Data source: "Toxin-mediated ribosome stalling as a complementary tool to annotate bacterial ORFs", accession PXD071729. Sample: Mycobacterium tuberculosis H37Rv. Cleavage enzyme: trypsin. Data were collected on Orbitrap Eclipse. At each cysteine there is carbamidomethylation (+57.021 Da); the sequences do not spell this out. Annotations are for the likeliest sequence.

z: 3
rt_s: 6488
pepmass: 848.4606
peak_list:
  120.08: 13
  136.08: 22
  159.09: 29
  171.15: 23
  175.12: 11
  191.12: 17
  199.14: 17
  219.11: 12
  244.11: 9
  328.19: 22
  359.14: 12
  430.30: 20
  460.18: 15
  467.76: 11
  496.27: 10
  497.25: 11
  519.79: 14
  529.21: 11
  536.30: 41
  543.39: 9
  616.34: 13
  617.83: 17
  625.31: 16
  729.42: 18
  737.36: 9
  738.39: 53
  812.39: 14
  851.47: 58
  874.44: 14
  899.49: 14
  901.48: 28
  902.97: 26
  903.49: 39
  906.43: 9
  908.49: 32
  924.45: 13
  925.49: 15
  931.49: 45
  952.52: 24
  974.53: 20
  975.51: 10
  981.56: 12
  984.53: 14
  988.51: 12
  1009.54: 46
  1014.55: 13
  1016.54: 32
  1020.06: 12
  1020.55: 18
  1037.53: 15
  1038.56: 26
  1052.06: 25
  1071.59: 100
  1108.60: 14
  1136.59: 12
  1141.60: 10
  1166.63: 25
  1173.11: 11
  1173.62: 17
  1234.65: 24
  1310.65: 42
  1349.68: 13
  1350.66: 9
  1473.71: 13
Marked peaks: y1 +R (175.12), y6 (616.34), y7 +L (729.42), y9 +GD (901.48), y10 +L (1014.55), y18²⁺ (902.97), y19²⁺ +G (931.49), y21²⁺ +GI (1016.54), y22²⁺ +A (1052.06), y23²⁺ +L (1108.60), y24²⁺ +E (1173.11), b2 +VV (199.14), b3 +E (328.19), y19-CH4SO²⁺ (899.49), y21-CH4SO²⁺ (984.53), y22-CH4SO²⁺ (1020.06), a2 (171.15)
First choice: VVELAGIGPGPHAAM[+15.9949]ILGDLGADVVR
Match probability: 90%
Precursor error: +0.9 ppm
Cleavages seen: 11 of 25
Protein's organism: Mycobacterium tuberculosis
Measured neutral mass: 2542.360 Da
Order not shown by the fragments: G6-I7, P9-I16, G18-D19, G21-V25
Likely interfering peptide: RPQDGAIITGWDYPACEAIGLLK/3 at m/z 848.77, with y4 (430.30), b4 (497.25), y5 (543.39), b6 (625.31), b7 (738.39), b8 (851.47), b9 (952.52), b10 (1009.54), y10 (1071.59), y11 (1234.65), b12 (1310.65), y12 (1349.68), b13 (1473.71)